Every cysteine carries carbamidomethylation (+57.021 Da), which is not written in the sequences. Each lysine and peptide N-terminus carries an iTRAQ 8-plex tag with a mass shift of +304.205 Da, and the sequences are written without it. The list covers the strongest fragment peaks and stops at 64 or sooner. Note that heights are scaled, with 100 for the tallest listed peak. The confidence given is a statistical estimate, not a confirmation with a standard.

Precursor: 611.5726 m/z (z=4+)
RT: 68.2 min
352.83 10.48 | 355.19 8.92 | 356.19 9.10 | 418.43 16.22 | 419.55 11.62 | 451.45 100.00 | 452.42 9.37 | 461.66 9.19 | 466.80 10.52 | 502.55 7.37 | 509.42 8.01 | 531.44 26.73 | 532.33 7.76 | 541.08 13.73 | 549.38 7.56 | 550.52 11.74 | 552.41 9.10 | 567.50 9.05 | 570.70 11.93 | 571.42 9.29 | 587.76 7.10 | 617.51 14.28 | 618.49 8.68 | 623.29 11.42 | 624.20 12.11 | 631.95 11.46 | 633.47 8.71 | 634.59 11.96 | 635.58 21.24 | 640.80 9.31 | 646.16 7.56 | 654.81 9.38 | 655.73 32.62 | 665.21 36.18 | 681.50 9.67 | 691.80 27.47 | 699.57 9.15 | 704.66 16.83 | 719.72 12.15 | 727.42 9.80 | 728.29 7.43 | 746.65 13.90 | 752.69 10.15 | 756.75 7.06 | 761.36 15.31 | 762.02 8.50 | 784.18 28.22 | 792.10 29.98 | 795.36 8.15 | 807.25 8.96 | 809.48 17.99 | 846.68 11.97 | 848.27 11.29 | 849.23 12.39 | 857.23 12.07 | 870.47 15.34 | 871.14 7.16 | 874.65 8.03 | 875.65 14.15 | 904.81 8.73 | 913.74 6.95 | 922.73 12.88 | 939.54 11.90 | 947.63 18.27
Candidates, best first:
#1 GFNEGLW(+31.99)EIENNPGVK (0.90)
Elemental formula: C95[13C]14H167N27[15N]2O34; Calculated monoisotopic mass: 2442.2641 Da; Precursor mass error: -1.1 ppm; Measured neutral mass: 2442.261 Da; Order not fixed by the main ion series: G1-F2, N3-E4, W7-E8, I9-E10, P13-G14
Explained peaks: 451.45 [y1], 550.52 [y2], 704.66 [y4], 846.68 [y12^2], 509.42 [b2], 809.48 [b5], 922.73 [b6], 635.58 [b8^2], 756.75 [b10^2], 947.63 [b14^2], 452.42 [y1 isotope]

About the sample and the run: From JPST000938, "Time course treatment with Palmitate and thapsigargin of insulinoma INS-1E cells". Origin (species): Rattus rattus. Experimental condition: material: INS-1E insulinoma cells; strain: INS-1E. Peptides were produced with trypsin as the protease. Precursors were fragmented using CID; instrument: LTQ Orbitrap Velos. Fragment tolerance: 0.5 m/z.